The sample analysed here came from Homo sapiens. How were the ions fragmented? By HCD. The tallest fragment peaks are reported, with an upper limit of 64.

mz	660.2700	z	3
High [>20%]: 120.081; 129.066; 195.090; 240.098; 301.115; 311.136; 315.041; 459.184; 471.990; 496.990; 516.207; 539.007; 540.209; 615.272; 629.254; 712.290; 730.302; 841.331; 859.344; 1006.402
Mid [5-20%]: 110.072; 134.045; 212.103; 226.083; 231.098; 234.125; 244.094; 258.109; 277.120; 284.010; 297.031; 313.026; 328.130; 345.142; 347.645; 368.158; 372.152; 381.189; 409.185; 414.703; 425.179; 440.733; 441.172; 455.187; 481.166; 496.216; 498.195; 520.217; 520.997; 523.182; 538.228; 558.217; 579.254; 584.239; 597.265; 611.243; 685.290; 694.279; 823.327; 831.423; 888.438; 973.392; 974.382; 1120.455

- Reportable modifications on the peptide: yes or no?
  The answer is no.

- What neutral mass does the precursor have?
  Neutral mass: 1977.788 Da; formula: (m/z − 1.00728) × 3.

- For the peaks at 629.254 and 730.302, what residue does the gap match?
  That is a gap of 101.048, so it matches threonine (T) (residue mass 101.048).

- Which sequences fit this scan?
  EQAGGDATENFEDVGHSTD
ID confidence: confident
Lower-ranked matches: -

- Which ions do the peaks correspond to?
  y1	134.05
y4	459.18
y5	516.21
y6	615.27
b2	258.11
b6	558.22
b7	629.25
b8	730.30
b9	859.34
b10	973.39
b11	1120.46
y4-H2O	441.17
y5-H2O	498.20
y6-H2O	597.27
b2-H2O	240.10
b3-H2O	311.14
b4-H2O	368.16
b5-H2O	425.18
b6-H2O	540.21
b7-H2O	611.24
b8-H2O	712.29
b9-H2O	841.33
AG internal	129.07
GH internal	195.09
EN-H2O internal	226.08
TE internal	231.10
EN internal	244.09
FE internal	277.12
AGGD internal	301.12
TEN internal	345.14
VGHS internal	381.19
DVGH internal	409.19
imm. H	110.07
imm. F	120.08

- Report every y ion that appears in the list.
  y1, y4, y5 and y6.